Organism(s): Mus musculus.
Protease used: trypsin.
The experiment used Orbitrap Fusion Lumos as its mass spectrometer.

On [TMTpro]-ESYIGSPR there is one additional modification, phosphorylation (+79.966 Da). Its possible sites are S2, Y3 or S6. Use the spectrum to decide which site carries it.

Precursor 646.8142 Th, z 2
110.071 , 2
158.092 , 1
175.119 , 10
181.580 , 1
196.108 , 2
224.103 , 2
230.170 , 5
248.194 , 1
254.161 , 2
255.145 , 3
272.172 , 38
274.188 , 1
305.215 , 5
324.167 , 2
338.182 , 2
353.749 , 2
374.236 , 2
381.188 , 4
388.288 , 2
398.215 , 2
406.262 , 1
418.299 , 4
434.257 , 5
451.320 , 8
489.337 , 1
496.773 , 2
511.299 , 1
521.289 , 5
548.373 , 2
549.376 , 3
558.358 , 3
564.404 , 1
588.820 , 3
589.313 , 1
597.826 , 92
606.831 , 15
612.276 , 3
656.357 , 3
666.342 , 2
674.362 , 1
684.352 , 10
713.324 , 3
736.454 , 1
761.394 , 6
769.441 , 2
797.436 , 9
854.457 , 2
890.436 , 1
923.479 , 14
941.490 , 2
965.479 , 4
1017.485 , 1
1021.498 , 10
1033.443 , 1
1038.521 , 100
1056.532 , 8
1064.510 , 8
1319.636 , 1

Fits S6, not Y3: b3 at 684.352, b4 at 797.436 and b5 at 854.457. Compatible with b2 at 521.289, b3 at 684.352 and b4 at 797.436: S6. Not compatible: S2. The position is S6, as in [TMTpro]-ESYIGS[Phospho]PR.

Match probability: 0.99
Annotation: y1-NH3 = 158.09, y1 = 175.12, y2-H2O = 254.16, y2-NH3 = 255.15, y2 = 272.17, intact tag = 305.22, y4-H3PO4 = 398.22, a1 = 406.26, b1 = 434.26, y5-H3PO4 = 511.30, b2 = 521.29, p-H3PO4^2 = 597.83, a3 = 656.36, b3-H2O = 666.34, y6-H3PO4 = 674.36, b3 = 684.35, y7-H3PO4 = 761.39, a4 = 769.44, b4 = 797.44, b5 = 854.46, b6-H3PO4 = 923.48